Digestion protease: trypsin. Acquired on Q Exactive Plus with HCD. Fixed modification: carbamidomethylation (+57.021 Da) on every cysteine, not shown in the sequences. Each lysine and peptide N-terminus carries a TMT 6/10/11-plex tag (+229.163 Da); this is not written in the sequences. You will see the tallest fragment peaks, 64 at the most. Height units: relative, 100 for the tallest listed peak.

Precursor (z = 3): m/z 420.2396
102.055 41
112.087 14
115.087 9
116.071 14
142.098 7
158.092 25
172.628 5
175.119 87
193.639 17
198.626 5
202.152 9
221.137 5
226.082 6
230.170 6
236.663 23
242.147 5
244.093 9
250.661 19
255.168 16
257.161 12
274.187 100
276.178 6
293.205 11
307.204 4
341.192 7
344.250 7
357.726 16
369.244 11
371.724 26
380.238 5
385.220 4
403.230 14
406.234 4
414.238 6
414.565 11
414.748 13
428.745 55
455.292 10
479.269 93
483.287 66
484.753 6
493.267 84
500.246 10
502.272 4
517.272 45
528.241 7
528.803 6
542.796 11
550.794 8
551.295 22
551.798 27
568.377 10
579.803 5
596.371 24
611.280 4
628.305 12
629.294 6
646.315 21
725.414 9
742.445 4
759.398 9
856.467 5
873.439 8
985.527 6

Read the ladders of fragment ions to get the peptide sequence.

For the precursor at m/z 420.2396 in charge state 3+, the neutral mass is 1257.697 Da.

The y series is read from the C-terminus and starts from water plus a proton (19.018):
y1 175.119: +156.101 = R
y2 274.187: +99.068 = V
y3 403.230: +129.043 = E
y4 517.272: +114.042 = N
y5 646.315: +129.043 = E
y6 759.398: +113.083 = L/I
y7 873.439: +114.041 = N
Remainder from the last y ion to MH+: 385.27 = R with the terminal +229.16

b series read N-terminus first; origin at a proton (1.007):
b? 742.445: +741.438 = a stretch that the mass alone does not identify
b? 985.527: +243.082 = maybe D + Q, or E + N, or G + W; order not shown
What is left from the last b ion to MH+ less water: 255.17 = maybe R + V; order not shown

The match is RNLENEVR (calculated mass 1257.699 Da). The steps do not tell L from I, so the letters chosen there are not shown by the ladders.

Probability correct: 99%
What each peak is: y1 +R (175.12), y2 +V (274.19), y3 +E (403.23), y4 +N (517.27), y5 +E (646.32), y6 +L (759.40), y7 +N (873.44), b1(2+) +R (193.64), b2(2+) +N (250.66), b3(2+) +L (307.20), b4 +E (742.45), b4(2+) (371.72), b5(2+) +N (428.75), b6 +E (985.53), b6(2+) (493.27), b7(2+) +V (542.80), y1-17 (158.09), y2-17 (257.16), y3-18 (385.22), y4-17 (500.25), y5-18 (628.31), y5-17 (629.29), b2-17 (483.29), b2-17(2+) (242.15), b3-17 (596.37), b4-17 (725.41), b6-17(2+) (484.75), parent-18(3+) (414.24), parent-17(3+) (414.57), EN-18 internal (226.08), EN internal (244.09), immonium E (102.06), immonium R-17 (112.09), cleaved tag (230.17)